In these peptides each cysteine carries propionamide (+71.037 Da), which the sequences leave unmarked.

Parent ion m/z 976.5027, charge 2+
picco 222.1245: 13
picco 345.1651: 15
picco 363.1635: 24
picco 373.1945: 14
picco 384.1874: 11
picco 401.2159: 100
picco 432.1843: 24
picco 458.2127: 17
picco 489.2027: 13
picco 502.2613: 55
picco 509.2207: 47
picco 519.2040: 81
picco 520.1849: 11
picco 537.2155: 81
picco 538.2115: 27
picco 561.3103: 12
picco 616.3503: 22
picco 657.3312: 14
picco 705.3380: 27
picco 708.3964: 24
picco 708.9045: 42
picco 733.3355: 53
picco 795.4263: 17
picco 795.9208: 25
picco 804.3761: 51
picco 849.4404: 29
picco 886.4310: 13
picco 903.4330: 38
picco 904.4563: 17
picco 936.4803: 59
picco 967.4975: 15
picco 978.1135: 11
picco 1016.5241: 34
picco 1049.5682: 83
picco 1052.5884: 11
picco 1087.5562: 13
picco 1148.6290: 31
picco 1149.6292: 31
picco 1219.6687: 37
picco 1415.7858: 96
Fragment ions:
* 401.2159 = y_3 +PER
* 502.2613 = y_4 +T
* 849.4404 = y_7 +SFL
* 936.4803 = y_8 +S
* 1049.5682 = y_9 +L
* 1148.6290 = y_10 +V
* 1219.6687 = y_11 +A
* 1415.7858 = y_13 +PV
* 708.3964 = y_13^2
* 795.4263 = y_14^2 +C
* 363.1635 = b_4
* 537.2155 = b_5 +C
* 733.3355 = b_7 +PV
* 804.3761 = b_8 +A
* 903.4330 = b_9 +V
* 1016.5241 = b_10 +L
* 384.1874 = y_3-NH3
* 519.2040 = b_5-H2O
* 509.2207 = a_5
* 705.3380 = a_7
* 967.4975 = precursor-H2O^2
* 795.9208 = y_14^2 isotope
* 1149.6292 = y_10 isotope
Candidate peptides:
1. FGASCPVAVLSSFLTPER, very high
Chemical formula: C88H138N22O26S
Calculated mass: 1950.9873 Da
Precursor mass error: +1.8 ppm
Intensity explained: 78%
Bonds covered: 9 of 17
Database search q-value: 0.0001
Measured neutral mass: 1950.991 Da

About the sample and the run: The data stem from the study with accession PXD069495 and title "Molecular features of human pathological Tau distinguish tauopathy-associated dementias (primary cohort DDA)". Origin (species): Homo sapiens. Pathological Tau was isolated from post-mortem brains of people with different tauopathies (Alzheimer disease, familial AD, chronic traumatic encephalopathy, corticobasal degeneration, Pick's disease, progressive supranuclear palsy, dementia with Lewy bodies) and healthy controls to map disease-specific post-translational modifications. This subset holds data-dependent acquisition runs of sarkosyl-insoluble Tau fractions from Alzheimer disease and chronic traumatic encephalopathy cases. The sample: material: cerebral cortex; clinical group: Alzheimer disease; extract: sarkosyl-insoluble fraction. The proteins were cleaved with trypsin. Source instrument: timsTOF Pro.